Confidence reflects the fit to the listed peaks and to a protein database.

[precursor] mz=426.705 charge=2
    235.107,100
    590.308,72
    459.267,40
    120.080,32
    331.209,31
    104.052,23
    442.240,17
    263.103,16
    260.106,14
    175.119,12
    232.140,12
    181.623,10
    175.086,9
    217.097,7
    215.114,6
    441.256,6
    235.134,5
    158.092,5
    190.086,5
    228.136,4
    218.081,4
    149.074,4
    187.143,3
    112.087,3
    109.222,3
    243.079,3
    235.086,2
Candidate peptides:
* DFMQVGR	firm, 99%
Chemical formula: C36H57N11O11S
Theoretical neutral mass: 851.3960 Da
Backbone bonds with an ion: 5 of 6
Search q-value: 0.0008
Fragment annotation: 235.107 [a2], 590.308 [y5], 459.267 [y4], 120.080 [Imm-F], 331.209 [y3], 104.052 [Imm-M], 442.240 [y4-NH3], 263.103 [b2], 260.106 [internal MQ], 175.119 [y1], 232.140 [y2], 215.114 [y2-NH3], 441.256 [y4-H2O], 158.092 [y1-NH3], 228.136 [internal QV], 112.087 [Imm-R-NH3]

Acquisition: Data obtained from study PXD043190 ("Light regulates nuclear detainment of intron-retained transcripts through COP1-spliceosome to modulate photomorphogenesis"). The sample derives from Arabidopsis thaliana. The sample: genotype: DCS2 overexpression (YFP tag); treatment: immunoprecipitation bait DCS2 (YFP tag). Proteins were digested with trypsin. The instrument in this experiment was Orbitrap Fusion; ions were fragmented by HCD.